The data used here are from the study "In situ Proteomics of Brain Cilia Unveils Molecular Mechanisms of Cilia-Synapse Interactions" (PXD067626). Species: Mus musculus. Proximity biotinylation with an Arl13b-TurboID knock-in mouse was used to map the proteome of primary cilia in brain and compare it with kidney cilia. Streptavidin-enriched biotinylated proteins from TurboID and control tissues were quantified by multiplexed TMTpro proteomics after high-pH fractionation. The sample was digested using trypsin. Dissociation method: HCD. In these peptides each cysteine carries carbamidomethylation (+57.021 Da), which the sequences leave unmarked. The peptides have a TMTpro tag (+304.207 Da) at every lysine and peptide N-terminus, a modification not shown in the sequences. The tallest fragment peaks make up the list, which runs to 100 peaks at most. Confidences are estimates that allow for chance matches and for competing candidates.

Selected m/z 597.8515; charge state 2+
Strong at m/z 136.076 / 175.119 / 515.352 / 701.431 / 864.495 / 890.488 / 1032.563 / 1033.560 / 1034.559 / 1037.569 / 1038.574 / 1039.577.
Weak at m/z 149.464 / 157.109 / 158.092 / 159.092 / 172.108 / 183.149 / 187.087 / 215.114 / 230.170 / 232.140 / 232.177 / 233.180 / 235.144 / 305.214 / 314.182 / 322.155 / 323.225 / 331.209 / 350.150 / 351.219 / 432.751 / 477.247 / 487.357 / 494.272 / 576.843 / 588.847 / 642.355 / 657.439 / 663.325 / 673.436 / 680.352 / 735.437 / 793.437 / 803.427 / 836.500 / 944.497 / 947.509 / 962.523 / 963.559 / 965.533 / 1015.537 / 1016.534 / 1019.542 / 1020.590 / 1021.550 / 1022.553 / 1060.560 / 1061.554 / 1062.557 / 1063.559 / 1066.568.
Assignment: PIWYVGR, 99%
Modified residues: only the fixed ones | Bonds covered: 6 of 6 | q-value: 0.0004 | Taxon: Mus musculus | Order not fixed by the main ion series: none
Ions assigned:
  175.119 y1
  232.140 y2
  331.209 y3
  494.272 y4
  680.352 y5
  793.437 y6
  515.352 b2
  701.431 b3
  864.495 b4
  963.559 b5
  1020.590 b6
  157.109 y1-H2O
  158.092 y1-NH3
  215.114 y2-NH3
  314.182 y3-NH3
  477.247 y4-NH3
  663.325 y5-NH3
  487.357 a2
  673.436 a3
  836.500 a4
  588.847 parent-H2O 2+
  136.076 imm Y
  159.092 imm W
  305.214 intact tag